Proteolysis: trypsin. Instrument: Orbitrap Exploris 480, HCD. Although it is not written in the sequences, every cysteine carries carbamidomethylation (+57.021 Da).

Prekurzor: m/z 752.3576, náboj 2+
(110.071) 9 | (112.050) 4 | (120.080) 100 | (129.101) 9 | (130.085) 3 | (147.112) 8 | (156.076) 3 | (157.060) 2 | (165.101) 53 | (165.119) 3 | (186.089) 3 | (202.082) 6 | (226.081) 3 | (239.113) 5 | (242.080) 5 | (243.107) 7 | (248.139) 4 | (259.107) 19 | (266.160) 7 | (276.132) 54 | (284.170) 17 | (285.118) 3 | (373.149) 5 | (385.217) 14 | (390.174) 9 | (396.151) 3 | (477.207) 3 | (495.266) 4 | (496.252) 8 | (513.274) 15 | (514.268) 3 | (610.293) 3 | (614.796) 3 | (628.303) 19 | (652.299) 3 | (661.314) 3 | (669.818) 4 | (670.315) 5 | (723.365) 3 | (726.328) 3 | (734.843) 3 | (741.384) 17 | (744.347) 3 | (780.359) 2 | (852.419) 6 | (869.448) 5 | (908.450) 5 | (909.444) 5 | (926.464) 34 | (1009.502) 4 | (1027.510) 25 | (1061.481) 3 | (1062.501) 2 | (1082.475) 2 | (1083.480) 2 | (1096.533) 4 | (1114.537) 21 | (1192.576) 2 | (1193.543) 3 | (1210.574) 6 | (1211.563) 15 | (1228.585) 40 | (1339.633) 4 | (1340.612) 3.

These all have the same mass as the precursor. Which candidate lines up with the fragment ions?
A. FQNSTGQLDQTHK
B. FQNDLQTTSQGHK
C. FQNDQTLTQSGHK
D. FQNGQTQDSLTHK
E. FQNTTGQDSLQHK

Candidate A: FQNSTGQLDQTHK.

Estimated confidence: almost certain, 99%
Peaks accounted for: 110.071 -> imm(H), 120.080 -> imm(F), 129.101 -> y1-H2O, 130.085 -> y1-NH3, 147.112 -> y1, 202.082 -> int(NS), 239.113 -> int(TH), 243.107 -> int(QN), 248.139 -> a2, 259.107 -> b2-NH3, 266.160 -> y2-H2O, 276.132 -> b2, 284.170 -> y2, 373.149 -> b3-NH3, 385.217 -> y3, 390.174 -> b3, 477.207 -> b4, 495.266 -> y4-H2O, 496.252 -> y4-NH3, 513.274 -> y4, 610.293 -> y5-H2O, 614.796 -> y11²⁺, 628.303 -> y5, 669.818 -> y12-H2O²⁺, 670.315 -> y12-NH3²⁺, 741.384 -> y6, 852.419 -> y7-NH3, 869.448 -> y7, 908.450 -> y8-H2O, 909.444 -> y8-NH3, 926.464 -> y8, 1009.502 -> y9-H2O, 1027.510 -> y9, 1096.533 -> y10-H2O, 1114.537 -> y10, 1210.574 -> y11-H2O, 1211.563 -> y11-NH3, 1228.585 -> y11